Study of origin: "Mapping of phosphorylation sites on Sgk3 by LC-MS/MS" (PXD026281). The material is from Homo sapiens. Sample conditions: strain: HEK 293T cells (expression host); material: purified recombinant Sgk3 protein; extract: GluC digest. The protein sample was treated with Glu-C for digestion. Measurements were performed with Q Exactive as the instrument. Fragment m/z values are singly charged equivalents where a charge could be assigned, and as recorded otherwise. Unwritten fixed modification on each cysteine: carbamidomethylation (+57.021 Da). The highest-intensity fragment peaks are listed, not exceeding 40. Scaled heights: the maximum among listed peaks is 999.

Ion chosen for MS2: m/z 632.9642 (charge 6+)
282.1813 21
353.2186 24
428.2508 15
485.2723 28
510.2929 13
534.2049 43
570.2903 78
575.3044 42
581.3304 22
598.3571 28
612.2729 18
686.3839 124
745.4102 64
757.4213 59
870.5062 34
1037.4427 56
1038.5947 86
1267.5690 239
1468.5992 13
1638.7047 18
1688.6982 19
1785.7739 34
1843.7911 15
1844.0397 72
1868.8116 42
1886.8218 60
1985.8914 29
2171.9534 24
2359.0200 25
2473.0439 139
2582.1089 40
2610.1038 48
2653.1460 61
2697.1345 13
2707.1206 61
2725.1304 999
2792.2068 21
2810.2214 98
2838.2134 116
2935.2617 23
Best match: GRCGGRMFDCRDVAFTVGEGEDHDIPIGIDKALE, probability 90%
Modified residues: only the fixed ones; Molecular formula: C159H250N48O54S3; Calculated mass: 3791.7454 Da; Mass error: -1.0 ppm; Share of listed intensity explained: 65%; Bond coverage: 14 of 33; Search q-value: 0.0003; Protein: Peptidyl-prolyl cis-trans isomerase FKBP5 (FKBP5, Q13451); Position in protein: 174-207; Species: Homo sapiens; Neutral mass: 3791.742 Da
Ion assignments: internal IDKA 428.2508; y5 575.3044; y7 745.4102; b9 1037.4427; b12 1468.5992; b14 1638.7047; b15 1785.7739; b16-H2O 1868.8116; b16 1886.8218; b17 1985.8914; b19 2171.9534; b22 2473.0439; a23 2582.1089; b23 2610.1038; a24 2697.1345; b24-H2O 2707.1206; b24 2725.1304; a25 2810.2214; b25 2838.2134; b26 2935.2617